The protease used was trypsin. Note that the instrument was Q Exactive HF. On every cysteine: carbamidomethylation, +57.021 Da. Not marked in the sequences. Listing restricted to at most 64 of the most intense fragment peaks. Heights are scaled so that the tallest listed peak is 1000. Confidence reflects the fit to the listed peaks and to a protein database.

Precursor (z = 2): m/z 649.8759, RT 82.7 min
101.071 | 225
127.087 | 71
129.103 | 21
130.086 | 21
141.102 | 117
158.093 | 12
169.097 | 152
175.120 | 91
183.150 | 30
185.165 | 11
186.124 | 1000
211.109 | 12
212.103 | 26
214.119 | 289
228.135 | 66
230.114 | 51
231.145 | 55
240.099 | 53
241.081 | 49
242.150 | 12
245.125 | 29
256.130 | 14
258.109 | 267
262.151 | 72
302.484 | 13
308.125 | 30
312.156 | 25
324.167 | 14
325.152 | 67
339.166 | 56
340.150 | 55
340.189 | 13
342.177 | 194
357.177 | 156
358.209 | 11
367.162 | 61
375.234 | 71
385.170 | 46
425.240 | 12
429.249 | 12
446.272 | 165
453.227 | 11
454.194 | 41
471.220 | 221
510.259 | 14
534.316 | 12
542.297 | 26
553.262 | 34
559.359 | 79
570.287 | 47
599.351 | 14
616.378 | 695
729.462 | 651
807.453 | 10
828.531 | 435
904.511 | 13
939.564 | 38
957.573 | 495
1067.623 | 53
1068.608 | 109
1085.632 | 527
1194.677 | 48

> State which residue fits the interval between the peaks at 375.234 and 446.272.
Gap: 71.038 | Match: alanine (A) | Residue mass: 71.037

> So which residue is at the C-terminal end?
Arginine, R.

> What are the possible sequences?
1) NVQEVIGLALSR: firm, 99%

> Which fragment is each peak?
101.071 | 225 immonium Q
127.087 | 71 unknown
129.103 | 21 unknown
130.086 | 21 unknown
141.102 | 117 unknown
158.093 | 12 y1-NH3
169.097 | 152 unknown
175.120 | 91 y1
183.150 | 30 unknown
185.165 | 11 unknown
186.124 | 1000 a2
211.109 | 12 unknown
212.103 | 26 unknown
214.119 | 289 b2
228.135 | 66 internal VQ
230.114 | 51 internal QE-CO
231.145 | 55 unknown
240.099 | 53 internal QE-H2O
241.081 | 49 unknown
242.150 | 12 internal GLA
245.125 | 29 y2-NH3
256.130 | 14 unknown
258.109 | 267 internal QE
262.151 | 72 y2
302.484 | 13 unknown
308.125 | 30 unknown
312.156 | 25 unknown
324.167 | 14 b3-H2O
325.152 | 67 b3-NH3
339.166 | 56 internal VQE-H2O
340.150 | 55 unknown
340.189 | 13 unknown
342.177 | 194 b3
357.177 | 156 internal VQE
358.209 | 11 y3-NH3
367.162 | 61 unknown
375.234 | 71 y3
385.170 | 46 unknown
425.240 | 12 unknown
429.249 | 12 y4-NH3
446.272 | 165 y4
453.227 | 11 unknown
454.194 | 41 b4-NH3
471.220 | 221 b4
510.259 | 14 unknown
534.316 | 12 y10-H2O++
542.297 | 26 a5
553.262 | 34 b5-NH3
559.359 | 79 y5
570.287 | 47 b5
599.351 | 14 y6-NH3
616.378 | 695 y6
729.462 | 651 y7
807.453 | 10 unknown
828.531 | 435 y8
904.511 | 13 unknown
939.564 | 38 y9-H2O
957.573 | 495 y9
1067.623 | 53 y10-H2O
1068.608 | 109 y10-NH3
1085.632 | 527 y10
1194.677 | 48 unknown

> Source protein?
Glycerol kinase GlpK (glpK, A0ACD4B1M4, Microbacterium maritypicum), residues 54 to 65.